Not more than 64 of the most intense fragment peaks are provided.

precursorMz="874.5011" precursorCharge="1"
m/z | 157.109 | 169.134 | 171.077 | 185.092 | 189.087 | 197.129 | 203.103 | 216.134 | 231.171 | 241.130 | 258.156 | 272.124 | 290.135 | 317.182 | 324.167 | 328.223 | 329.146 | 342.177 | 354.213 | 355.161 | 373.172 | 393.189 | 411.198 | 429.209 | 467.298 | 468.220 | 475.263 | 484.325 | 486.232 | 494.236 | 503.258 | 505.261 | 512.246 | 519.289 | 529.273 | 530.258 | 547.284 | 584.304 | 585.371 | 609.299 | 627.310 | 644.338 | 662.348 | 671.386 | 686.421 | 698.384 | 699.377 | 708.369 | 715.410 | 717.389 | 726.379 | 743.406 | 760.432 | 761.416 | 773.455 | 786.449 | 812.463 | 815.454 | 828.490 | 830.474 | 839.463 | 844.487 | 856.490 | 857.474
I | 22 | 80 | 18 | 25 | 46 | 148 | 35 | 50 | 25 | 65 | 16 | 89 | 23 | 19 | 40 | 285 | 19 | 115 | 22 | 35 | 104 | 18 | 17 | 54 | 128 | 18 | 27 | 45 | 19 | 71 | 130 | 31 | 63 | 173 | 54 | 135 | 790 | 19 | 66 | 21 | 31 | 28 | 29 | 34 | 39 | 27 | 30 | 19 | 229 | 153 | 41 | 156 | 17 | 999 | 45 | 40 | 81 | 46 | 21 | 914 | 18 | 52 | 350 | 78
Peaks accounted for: 231.171 (y2) | 328.223 (y3) | 484.325 (y4) | 585.371 (y5) | 686.421 (y6) | 773.455 (y7) | 189.087 (b2) | 290.135 (b3) | 547.284 (b5) | 644.338 (b6) | 743.406 (b7) | 467.298 (y4-NH3) | 373.172 (b4-H2O) | 529.273 (b5-H2O) | 530.258 (b5-NH3) | 627.310 (b6-NH3) | 726.379 (b7-NH3) | 519.289 (a5) | 715.410 (a7) | 856.490 (prec-H2O) | 857.474 (prec-NH3)
Peptide candidates:
  TSTTRPVL: almost certain
PTMs: none; Calculated mass: 873.4920 Da; Backbone bonds with an ion: 7 of 7; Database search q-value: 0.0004; Stretches of unproven order: none

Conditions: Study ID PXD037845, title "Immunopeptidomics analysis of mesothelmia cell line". Organism of origin: Homo sapiens. Was there a digestion step? No, the peptides were measured without protease treatment. Which instrument? Orbitrap Fusion.